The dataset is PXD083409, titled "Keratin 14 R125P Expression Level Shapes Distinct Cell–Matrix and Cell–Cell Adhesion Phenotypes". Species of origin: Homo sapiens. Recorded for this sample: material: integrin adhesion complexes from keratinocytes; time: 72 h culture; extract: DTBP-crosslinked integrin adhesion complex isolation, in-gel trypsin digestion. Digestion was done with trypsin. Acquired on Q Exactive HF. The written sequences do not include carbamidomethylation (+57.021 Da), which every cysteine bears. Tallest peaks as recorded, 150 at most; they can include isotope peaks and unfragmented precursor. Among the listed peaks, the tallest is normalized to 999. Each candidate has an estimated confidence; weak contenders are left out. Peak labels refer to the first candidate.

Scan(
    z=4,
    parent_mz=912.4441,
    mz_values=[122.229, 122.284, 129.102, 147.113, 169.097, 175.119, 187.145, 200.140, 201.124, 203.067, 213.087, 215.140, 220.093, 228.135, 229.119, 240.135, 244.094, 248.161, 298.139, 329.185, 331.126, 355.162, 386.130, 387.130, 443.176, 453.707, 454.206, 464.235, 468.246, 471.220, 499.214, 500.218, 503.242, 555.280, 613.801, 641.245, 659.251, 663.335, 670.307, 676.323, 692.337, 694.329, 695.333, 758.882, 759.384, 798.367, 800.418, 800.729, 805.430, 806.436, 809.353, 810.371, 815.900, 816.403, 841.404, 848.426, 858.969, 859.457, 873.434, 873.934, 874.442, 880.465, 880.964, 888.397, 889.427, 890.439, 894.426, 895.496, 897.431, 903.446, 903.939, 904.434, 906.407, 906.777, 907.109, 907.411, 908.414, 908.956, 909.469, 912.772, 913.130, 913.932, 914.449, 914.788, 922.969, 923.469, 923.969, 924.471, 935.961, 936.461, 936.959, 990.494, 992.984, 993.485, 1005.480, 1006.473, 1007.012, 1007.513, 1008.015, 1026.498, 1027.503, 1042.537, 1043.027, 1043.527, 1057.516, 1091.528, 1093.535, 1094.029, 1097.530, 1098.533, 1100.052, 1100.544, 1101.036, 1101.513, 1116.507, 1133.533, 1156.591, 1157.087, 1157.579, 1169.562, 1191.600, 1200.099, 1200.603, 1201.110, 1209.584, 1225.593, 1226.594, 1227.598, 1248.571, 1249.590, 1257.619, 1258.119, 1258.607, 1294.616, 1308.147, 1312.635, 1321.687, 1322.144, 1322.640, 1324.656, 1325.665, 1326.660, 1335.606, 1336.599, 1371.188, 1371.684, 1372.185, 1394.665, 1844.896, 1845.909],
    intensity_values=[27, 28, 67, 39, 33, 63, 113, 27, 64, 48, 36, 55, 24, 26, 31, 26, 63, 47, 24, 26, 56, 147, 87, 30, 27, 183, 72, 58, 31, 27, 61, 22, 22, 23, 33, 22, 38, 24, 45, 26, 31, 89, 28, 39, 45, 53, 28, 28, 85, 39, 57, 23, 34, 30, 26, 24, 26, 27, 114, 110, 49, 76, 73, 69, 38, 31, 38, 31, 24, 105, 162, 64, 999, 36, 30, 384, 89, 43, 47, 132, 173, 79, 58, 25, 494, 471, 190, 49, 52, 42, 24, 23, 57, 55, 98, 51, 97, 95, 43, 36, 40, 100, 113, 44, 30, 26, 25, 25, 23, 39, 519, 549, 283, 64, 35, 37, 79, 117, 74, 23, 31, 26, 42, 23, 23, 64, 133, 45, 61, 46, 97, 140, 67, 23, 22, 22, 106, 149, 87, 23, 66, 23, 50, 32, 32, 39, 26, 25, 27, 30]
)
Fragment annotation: 129.102 y1-H2O, 147.113 y1, 169.097 PA internal, 187.145 a2, 200.140 LN-CO internal, 201.124 LS internal, 203.067 SD internal, 213.087 PD internal, 215.140 b2, 228.135 LN internal, 229.119 EV internal, 240.135 PAA internal, 244.094 DQ internal, 248.161 y2, 329.185 b3, 331.126 SDQ internal, 355.162 PAAD internal, 443.176 PDTE internal, 453.707 y8++, 454.206 y8++ 13C, 464.235 y4, 468.246 PAADL internal, 503.242 y9++, 555.280 b5, 659.251 PDTESE internal, 676.323 y6-H2O, 692.337 b6, 694.329 y6, 695.333 y6 13C, 800.418 b23+++, 805.430 b7, 806.436 b7 13C, 809.353 y7, 873.434 b16++, 873.934 b16++ 13C, 874.442 b16++ 13C2, 888.397 y8-H2O, 906.407 y8, 907.411 y8 13C, 908.414 y8 13C2, 914.449 b26+++, 914.788 b26+++ 13C, 922.969 b17++, 923.469 b17++ 13C, 923.969 b17++ 13C2, 924.471 b17++ 13C3, 990.494 b9, 1005.480 y9, 1007.012 b19++, 1007.513 b19++ 13C, 1008.015 b19++ 13C2, 1042.537 b20++, 1091.528 b21-NH3++, 1100.052 b21++, 1116.507 y10-NH3, 1133.533 y10, 1156.591 b22++, 1157.087 b22++ 13C, 1157.579 b22++ 13C2, 1191.600 b23-NH3++, 1200.099 b23++, 1200.603 b23++ 13C, 1201.110 b23++ 13C2, 1248.571 y11, 1257.619 b24++, 1258.119 b24++ 13C, 1312.635 b25-H2O++, 1335.606 y12, 1336.599 y12 13C, 1371.188 b26++, 1371.684 b26++ 13C, 1372.185 b26++ 13C2
Possible peptides:
1. TLNPEHLGQGGVQREEVPAADLSDQVPDTESETK | 99%
Formula: C152H244N44O60; Calculated mass: 3645.7394 Da; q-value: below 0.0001; Protein match: Complement C3 (C3, Q2UVX4); Location: 945-978; Organism: Bos taurus; Neutral mass: 3645.747 Da